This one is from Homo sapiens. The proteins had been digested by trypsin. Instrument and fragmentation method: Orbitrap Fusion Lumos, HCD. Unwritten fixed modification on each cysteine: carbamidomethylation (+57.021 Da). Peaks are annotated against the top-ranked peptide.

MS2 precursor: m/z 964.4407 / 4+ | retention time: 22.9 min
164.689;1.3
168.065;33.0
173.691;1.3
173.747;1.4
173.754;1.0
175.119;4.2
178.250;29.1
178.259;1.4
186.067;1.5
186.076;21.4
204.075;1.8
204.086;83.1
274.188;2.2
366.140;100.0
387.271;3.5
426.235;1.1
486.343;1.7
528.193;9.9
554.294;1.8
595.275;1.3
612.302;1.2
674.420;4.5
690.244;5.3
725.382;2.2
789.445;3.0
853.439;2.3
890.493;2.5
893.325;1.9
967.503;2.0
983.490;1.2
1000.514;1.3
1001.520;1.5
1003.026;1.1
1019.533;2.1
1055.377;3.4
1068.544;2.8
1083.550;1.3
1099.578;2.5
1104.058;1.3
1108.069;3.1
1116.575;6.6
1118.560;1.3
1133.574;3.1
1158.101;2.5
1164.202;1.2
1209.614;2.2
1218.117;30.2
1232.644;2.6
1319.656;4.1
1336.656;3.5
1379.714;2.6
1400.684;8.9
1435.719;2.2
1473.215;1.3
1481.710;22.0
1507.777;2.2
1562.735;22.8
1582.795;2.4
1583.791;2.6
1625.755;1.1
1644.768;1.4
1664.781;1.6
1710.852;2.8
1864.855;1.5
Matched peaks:
175.119 y1 +R
274.188 y2 +V
387.271 y3 +L
486.343 y4 +V
674.420 y6 +ST
789.445 y7 +D
890.493 y8 +T
1019.533 y9 +E
1133.574 y10 +N
1232.644 y11 +V
1379.714 y12 +F
1507.777 y13 +Q
612.302 b6
725.382 b7 +L
853.439 b8 +Q
1000.514 b9 +F
1099.578 b10 +V
1001.520 y9-H2O
595.275 b6-NH3
983.490 b9-NH3
168.065 ox HexNAc-2H2O
186.076 ox HexNAc-H2O
204.086 ox HexNAc
366.140 ox HexHexNAc
528.193 ox Hex2HexNAc
1218.117 Y1 2+
1319.656 Y2 2+
1400.684 Y3 2+
1481.710 Y4 2+
1562.735 Y5 2+
426.235 int PTNL
554.294 int PTNLQ
Assignment: LDAPTNLQFVN(HexNAc4Hex5)ETDSTVLVR (0.90)
PTMs: an N-glycan of composition HexNAc4Hex5 on N11; Chemical formula: C159H260N30O79; Calculated mass: 3853.7250 Da; Mass error: +2.3 ppm; Bonds covered: 13 of 19; Source protein: Fibronectin (FN1, P02751); Position in protein: 997-1016; Taxon: Homo sapiens; Precursor neutral mass: 3853.734 Da; Order taken from the database: L1-N6, S15-T16